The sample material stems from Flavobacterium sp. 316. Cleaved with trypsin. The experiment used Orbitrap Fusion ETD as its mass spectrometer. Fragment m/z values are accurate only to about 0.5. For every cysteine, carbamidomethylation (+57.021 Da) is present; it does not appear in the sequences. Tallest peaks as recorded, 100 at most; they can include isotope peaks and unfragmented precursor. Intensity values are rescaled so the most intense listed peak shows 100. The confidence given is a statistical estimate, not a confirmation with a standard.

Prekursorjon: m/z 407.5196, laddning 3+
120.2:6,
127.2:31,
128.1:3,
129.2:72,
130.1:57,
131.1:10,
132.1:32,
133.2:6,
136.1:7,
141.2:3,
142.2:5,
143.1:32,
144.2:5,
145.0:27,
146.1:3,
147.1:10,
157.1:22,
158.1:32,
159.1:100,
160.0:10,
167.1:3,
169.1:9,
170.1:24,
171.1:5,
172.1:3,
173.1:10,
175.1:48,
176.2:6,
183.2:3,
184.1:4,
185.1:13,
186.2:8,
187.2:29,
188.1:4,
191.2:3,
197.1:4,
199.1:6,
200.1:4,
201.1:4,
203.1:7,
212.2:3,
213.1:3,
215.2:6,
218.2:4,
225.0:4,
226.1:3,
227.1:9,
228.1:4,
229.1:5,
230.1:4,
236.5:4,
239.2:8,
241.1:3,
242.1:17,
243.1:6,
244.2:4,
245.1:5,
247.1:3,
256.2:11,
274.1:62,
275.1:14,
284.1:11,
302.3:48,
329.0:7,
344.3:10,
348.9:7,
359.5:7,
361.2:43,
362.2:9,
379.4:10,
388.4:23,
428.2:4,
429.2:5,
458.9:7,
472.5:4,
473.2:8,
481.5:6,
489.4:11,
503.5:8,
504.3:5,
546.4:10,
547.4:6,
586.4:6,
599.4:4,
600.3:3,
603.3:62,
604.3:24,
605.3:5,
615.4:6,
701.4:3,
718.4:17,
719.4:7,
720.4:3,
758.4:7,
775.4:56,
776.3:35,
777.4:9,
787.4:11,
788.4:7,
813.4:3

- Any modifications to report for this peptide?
  No modification to report.

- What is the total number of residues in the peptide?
  11 residues long.

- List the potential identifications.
  GSDWGDGGKWR
Probability correct: 99%
Runners-up: none

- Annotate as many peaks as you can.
  159.1 -> immonium W, 603.3 -> y5, 775.4 -> y7, 175.1 -> y1, 302.3 -> y5²⁺, 361.2 -> y2, 776.3 -> y7 iso1, 145.0 -> b2, 604.3 -> y5 iso1, 388.4 -> y7²⁺, 157.1 -> y1-H2O, 242.1 -> b3-H2O, 718.4 -> y6, 489.4 -> y3, 546.4 -> y4, 344.3 -> y2-NH3, 379.4 -> y7-H2O²⁺, 362.2 -> y2 iso1, 719.4 -> y6 iso1

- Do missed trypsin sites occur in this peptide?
  Yes: after K9 (1 in all).

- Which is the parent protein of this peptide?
  SusD family protein (BB050_03292, A0AAC9GKM1, Flavobacterium anhuiense), residues 82 to 92; the same sequence is also encoded elsewhere (other genes: 2).